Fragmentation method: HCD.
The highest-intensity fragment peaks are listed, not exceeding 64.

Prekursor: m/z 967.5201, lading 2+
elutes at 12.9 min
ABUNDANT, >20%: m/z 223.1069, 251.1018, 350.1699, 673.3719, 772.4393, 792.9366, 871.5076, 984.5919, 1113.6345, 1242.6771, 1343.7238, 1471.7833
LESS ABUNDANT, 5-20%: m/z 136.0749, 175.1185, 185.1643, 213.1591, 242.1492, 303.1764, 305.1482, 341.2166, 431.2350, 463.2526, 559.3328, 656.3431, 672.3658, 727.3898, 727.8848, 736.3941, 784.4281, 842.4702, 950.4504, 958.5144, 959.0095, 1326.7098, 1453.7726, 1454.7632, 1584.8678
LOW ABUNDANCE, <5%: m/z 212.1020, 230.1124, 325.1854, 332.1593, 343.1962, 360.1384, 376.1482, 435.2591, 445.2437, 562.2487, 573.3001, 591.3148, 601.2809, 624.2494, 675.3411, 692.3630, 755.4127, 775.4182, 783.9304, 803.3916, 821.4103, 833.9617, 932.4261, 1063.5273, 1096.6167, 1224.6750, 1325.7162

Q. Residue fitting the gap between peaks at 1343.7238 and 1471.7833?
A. Gap 128.0595: glutamine (Q), residue mass 128.0586.

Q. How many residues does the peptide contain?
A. A total of 16 residues.

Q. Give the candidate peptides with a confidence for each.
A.
1. SYVLQTEELVVNKQQR (confident, 99%)

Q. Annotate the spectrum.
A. b2 at 251.1018; b3 at 350.1699; y11 at 1343.7238; y6 at 772.4393; y5 at 673.3719; a2 at 223.1069; y7 at 871.5076; y10 at 1242.6771; y9 at 1113.6345; y8 at 984.5919; y12 at 1471.7833; y13^2 at 792.9366; b4 at 463.2526; y3 at 431.2350; y13 at 1584.8678; y12-17 at 1454.7632; y1 at 175.1185; y4 at 559.3328; internal LQ at 242.1492; y12-17^2 at 727.8848; y14^2 at 842.4702; precursor-17^2 at 959.0095; y2 at 303.1764; internal VL at 213.1591; y12^2 at 736.3941; y12-18 at 1453.7726; y11^2 at 672.3658; imm(Y) at 136.0749; internal VL-28 at 185.1643; y12-18^2 at 727.3898; y5-17 at 656.3431; internal VLQ at 341.2166; b8 at 950.4504; precursor-18^2 at 958.5144; y13-17^2 at 784.4281; internal QT at 230.1124; b6 at 692.3630; b5 at 591.3148; internal LQT at 343.1962; y6-17 at 755.4127; y13-18^2 at 783.9304; b8-18 at 932.4261; b3-18 at 332.1593; b4-18 at 445.2437; internal LQT-18 at 325.1854; internal QT-18 at 212.1020; b9 at 1063.5273; b5-18 at 573.3001; a4 at 435.2591; y11-18 at 1325.7162; internal TEE at 360.1384; y10-18 at 1224.6750; b7-18 at 803.3916; y9-17 at 1096.6167; y14-17^2 at 833.9617

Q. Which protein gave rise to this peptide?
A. Semenogelin-2 (SEMG2, Q02383), residues 193 to 208.

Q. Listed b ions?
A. b2, b3, b4, b5, b6, b8 and b9.

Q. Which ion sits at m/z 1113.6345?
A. m/z 1113.6345 is assigned as y9, that is, the last 9 residues (ELVVNKQQR), charge 1+.

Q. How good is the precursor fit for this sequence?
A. The calculated m/z comes out at 967.5207, for an error of -0.6 ppm.